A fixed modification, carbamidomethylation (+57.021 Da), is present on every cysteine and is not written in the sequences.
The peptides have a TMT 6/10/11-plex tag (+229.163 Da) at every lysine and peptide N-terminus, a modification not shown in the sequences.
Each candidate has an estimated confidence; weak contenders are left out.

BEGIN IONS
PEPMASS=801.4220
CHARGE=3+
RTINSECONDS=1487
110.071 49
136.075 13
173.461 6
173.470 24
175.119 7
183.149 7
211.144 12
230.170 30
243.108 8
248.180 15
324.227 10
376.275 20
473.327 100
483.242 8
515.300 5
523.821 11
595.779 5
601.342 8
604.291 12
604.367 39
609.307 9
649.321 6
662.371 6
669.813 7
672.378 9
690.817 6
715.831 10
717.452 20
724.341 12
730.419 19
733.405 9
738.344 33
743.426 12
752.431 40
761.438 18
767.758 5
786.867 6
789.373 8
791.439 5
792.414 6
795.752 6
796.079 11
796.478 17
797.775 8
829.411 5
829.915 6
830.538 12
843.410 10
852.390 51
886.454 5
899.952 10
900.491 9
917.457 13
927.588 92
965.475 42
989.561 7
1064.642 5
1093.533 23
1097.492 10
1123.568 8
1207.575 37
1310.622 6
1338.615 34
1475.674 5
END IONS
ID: SYEENIQNMHPLIMPK [99%]
Molecular formula: C101[13C]8H174N24[15N]2O30S2; Theoretical neutral mass: 2401.2540 Da; Share of listed intensity explained: 66%; Bonds covered: 13 of 15; From protein: Zn(2)-C6 fungal-type domain-containing protein (CTHT_0050850, G0SD53); Residues whose order the peaks leave open: S1-E3
Peaks accounted for:
mz,ion
110.071,immonium H
136.075,immonium Y
183.149,PL-CO internal
211.144,PL internal
230.170,tag ion
243.108,QN internal
324.227,PLI internal
376.275,y1+
473.327,y2+
604.367,y3+
609.307,b3+
717.452,y4+
738.344,b4+
786.867,b11++
795.752,precursor-NH3+++
796.079,precursor-NH3+++ isotope
830.538,y5+
843.410,b12++
852.390,b5+
899.952,b13++
927.588,y6+
965.475,b6+
1064.642,y7+
1093.533,b7+
1207.575,b8+
1310.622,a9+
1338.615,b9+
1475.674,b10+

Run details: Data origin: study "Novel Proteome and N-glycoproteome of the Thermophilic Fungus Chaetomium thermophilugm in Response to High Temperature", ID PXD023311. Sample species: Thermochaetoides thermophila. Conditions of this sample: strain: CGMCC 3.17990; material: mycelium; medium: CCM medium; time: 3 days growth; temperature: 30, 50 and 55 °C mixed in one TMT set; fraction: 6. Protease: trypsin. Instrument used: Q Exactive Plus. Fragmentation used: HCD.